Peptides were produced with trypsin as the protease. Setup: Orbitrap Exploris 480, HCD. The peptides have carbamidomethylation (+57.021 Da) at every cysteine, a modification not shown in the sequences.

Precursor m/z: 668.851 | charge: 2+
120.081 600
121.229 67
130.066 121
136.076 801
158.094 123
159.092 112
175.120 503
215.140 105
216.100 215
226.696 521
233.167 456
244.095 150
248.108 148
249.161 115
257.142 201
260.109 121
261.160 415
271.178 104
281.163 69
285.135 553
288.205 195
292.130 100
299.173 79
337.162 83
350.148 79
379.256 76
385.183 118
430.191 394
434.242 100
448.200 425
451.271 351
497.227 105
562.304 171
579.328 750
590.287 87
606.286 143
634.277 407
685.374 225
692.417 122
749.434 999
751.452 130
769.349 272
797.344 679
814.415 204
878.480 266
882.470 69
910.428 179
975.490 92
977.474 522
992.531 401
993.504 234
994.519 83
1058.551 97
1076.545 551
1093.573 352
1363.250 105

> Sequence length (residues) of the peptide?
Peptide length = 10 residues.

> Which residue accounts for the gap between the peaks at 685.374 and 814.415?
Here the gap is 129.041, a match for glutamate (E) with its residue mass of 129.043.

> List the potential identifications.
1) FLVYESFLYR (prob. 98%)

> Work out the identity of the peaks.
imm(Y)	136.08
imm(F)	120.08
y8	1076.55
y7	977.47
y1	175.12
a2	233.17
b2	261.16
y3	451.27
y5	685.37
y6	814.42
y1-NH3	158.09
y3-NH3	434.24

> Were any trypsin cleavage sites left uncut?
No.